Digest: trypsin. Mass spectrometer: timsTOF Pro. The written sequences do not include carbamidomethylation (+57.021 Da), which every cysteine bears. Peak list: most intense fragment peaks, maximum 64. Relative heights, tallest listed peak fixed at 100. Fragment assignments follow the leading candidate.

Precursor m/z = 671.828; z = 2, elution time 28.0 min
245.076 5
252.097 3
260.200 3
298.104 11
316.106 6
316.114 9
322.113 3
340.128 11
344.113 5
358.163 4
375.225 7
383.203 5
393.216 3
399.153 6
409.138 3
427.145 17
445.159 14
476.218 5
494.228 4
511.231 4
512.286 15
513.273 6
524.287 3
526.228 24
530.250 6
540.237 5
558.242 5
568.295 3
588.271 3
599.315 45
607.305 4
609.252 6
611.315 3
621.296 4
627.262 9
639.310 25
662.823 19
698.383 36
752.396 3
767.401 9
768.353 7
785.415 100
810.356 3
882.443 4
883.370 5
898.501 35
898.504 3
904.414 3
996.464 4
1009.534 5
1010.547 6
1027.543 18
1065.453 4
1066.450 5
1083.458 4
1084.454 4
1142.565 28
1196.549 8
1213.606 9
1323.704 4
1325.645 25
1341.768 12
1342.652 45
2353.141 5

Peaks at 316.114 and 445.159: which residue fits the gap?
The peaks are 129.045 apart, matching glutamate (E) with residue mass 129.043.

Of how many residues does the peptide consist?
Residue count: 12.

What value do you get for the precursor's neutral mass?
Neutral mass: 1341.641 Da; formula: (m/z − 1.00728) × 2.

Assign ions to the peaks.
* 785.415 = y7
* 599.315 = y5
* 1342.652 = parent
* 698.383 = y6
* 898.501 = y8
* 1142.565 = y10
* 662.823 = parent-18(2+)
* 1027.543 = y9
* 427.145 = b4-18
* 512.286 = y4
* 445.159 = b4
* 298.104 = b3-18
* 340.128 = internal-SHD
* 627.262 = b6-18
* 1213.606 = y11
* 767.401 = y7-18
* 316.114 = b3
* 1196.549 = b11
* 375.225 = y3
* 1010.547 = y9-18+i
* 530.250 = a5
* 1009.534 = y9-18
* 1066.450 = b10-18+i
* 245.076 = internal-DE
* 558.242 = b5
* 540.237 = b5-18
* 1065.453 = b10-18
* 1084.454 = b10+i
* 1083.458 = b10
* 358.163 = internal-DEL
* 607.305 = y11(2+)
* 260.200 = y2
* 322.113 = internal-SHD-18
* 393.216 = y7(2+)

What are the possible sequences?
EADELSVSHDIK
Certainty: firm
Other candidates: none found

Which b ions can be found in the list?
b3, b4, b5, b10 and b11.

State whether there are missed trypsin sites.
Zero missed sites.